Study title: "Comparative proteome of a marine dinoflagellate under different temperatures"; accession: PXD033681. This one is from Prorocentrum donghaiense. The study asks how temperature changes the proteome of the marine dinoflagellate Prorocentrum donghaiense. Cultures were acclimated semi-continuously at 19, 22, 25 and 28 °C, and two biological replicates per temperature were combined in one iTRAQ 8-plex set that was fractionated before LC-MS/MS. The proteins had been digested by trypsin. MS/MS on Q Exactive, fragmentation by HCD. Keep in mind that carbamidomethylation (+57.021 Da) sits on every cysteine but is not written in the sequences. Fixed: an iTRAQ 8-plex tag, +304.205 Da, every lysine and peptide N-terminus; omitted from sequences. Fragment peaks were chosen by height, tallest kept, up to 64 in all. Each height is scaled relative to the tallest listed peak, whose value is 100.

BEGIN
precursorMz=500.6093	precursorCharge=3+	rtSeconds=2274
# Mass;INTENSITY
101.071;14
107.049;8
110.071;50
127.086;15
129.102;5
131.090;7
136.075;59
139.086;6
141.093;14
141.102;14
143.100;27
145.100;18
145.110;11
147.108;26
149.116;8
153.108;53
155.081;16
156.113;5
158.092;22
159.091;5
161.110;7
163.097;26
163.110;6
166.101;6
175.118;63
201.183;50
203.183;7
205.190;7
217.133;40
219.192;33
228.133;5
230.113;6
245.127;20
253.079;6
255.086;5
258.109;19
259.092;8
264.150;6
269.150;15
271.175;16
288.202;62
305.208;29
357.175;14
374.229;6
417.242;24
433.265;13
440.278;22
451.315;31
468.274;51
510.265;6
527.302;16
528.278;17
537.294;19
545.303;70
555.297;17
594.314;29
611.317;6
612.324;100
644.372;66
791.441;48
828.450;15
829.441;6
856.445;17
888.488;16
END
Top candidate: YSGPFVQEIR (prob. 99%)
Molecular formula: C62[13C]7H106N17[15N]O19
Mass error: -1.7 ppm
Matched intensity: 62%
Cleavages seen: 9 of 9
Measured neutral mass: 1498.806 Da
Order not fixed by the main ion series: none
Fragment ions: b3 = 612.324, y4 = 545.303, y5 = 644.372, y1 = 175.118, y2 = 288.202, Imm-Y = 136.075, b1 = 468.274, y6 = 791.441, int. PF-CO = 217.133, b3-H2O = 594.314, y3 = 417.242, a1 = 440.278, y1-NH3 = 158.092, int. PF = 245.127, int. QE = 258.109, b2-H2O = 537.294, y4-NH3 = 528.278, b2 = 555.297, b5 = 856.445, y7 = 888.488, int. GP = 155.081, y2-NH3 = 271.175, a5 = 828.450, int. GP-CO = 127.086, Imm-Q = 101.071, int. VQE = 357.175, int. QE-CO = 230.113, y4-H2O(2+) = 264.150, int. VQ = 228.133